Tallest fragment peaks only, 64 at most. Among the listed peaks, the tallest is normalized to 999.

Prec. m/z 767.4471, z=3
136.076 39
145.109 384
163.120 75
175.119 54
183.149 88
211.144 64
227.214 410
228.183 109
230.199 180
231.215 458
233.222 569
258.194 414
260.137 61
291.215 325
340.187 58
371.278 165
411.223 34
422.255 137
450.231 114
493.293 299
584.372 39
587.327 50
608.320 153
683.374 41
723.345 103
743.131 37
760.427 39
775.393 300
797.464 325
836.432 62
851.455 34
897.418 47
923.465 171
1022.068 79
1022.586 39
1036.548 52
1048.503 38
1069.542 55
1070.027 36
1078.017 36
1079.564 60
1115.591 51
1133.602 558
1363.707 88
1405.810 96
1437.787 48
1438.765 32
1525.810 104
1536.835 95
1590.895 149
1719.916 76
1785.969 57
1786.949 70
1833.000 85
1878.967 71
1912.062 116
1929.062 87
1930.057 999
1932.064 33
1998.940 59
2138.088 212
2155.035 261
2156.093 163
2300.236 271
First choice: [iTRAQ4plex]-LIPLEANK[iTRAQ4plex]PLSLDDAMK[iTRAQ4plex] 0.99
Mods: an iTRAQ 4-plex tag on the N-terminus, an iTRAQ 4-plex tag on K8 and an iTRAQ 4-plex tag on K17; Molecular formula: C95[13C]9H178N23[15N]3O29S; Error: +0.3 ppm; Explained intensity: 54%; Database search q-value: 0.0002; Precursor neutral mass: 2299.319 Da
Fragment assignments: 291.215 y1, 422.255 y2, 493.293 y3, 608.320 y4, 723.345 y5, 836.432 y6, 923.465 y7, 1036.548 y8, 1133.602 y9, 1405.810 y10, 760.427 y11++, 1719.916 y13, 1833.000 y14, 1930.057 y15, 1022.068 y16++, 258.194 b1, 371.278 b2, 584.372 b8++, 1115.591 y9-H2O, 851.455 y13-H2O++, 1912.062 y15-H2O, 230.199 a1, 183.149 internal IP-CO, 211.144 internal IP, 340.187 internal PLE, 411.223 internal PLEA, 587.327 internal EANK[iTRAQ4plex], 797.464 internal PLEANK[iTRAQ4plex], 145.109 tag ion

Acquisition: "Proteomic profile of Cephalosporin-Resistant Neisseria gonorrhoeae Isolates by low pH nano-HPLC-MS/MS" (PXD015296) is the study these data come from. The sample derives from Neisseria gonorrhoeae. The study compares the whole-cell proteomes of three extended-spectrum cephalosporin-resistant Neisseria gonorrhoeae clinical isolates with the susceptible reference strain ATCC 49226 to explore resistance mechanisms. All four strains were labelled with iTRAQ 4plex, mixed, and fractionated by high-pH reversed-phase chromatography before low-pH nano-LC-MS/MS. Recorded for this sample: material: cells; medium: GC agar; time: 20 h growth; extract: whole-cell lysate, tryptic peptides; itraq channels: reference strain ATCC 49226 (114) and three cephalosporin-resistant clinical isolates (115, 116, 117). The peptides result from digestion with trypsin. Acquisition was done on Q Exactive.